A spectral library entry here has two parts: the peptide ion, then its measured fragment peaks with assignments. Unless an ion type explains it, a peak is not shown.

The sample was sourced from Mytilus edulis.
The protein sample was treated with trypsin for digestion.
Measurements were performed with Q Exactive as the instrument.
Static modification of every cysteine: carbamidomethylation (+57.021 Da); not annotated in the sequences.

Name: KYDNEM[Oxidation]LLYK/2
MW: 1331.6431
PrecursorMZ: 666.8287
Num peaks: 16
102.05 18 E immonium
129.10 100 y1-H2O
130.09 24 y1-NH3
136.08 33 Y immonium
147.11 33 y1
292.16 4 b2
310.18 21 y2
423.26 5 y3
657.83 9 parent-H2O++
797.30 4 b6
910.39 5 b7
959.48 8 b8-CH4SO
977.49 12 y8-CH4SO
1041.48 10 y8
1140.55 13 y9-CH4SO
1204.56 8 y9
Conf.: 99%

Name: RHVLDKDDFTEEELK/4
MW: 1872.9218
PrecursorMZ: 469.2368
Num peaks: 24
129.10 78 y1-H2O
130.09 39 y1-NH3
147.11 50 y1
147.59 20 b2++
213.09 14 internal-TE-H2O
231.10 16 internal-TE
241.08 24 internal-EE-H2O
259.09 23 internal-EE
260.20 51 y2
266.17 14 a2
294.17 100 b2
365.24 26 a3
371.23 26 y3-H2O
393.23 60 b3
432.74 18 b7++
490.25 36 b8++
500.27 20 y4-H2O
506.32 35 b4
518.28 38 y4
621.34 62 b5
629.31 20 y5-H2O
647.32 43 y5
748.37 23 y6
864.46 15 b7
Conf.: 99%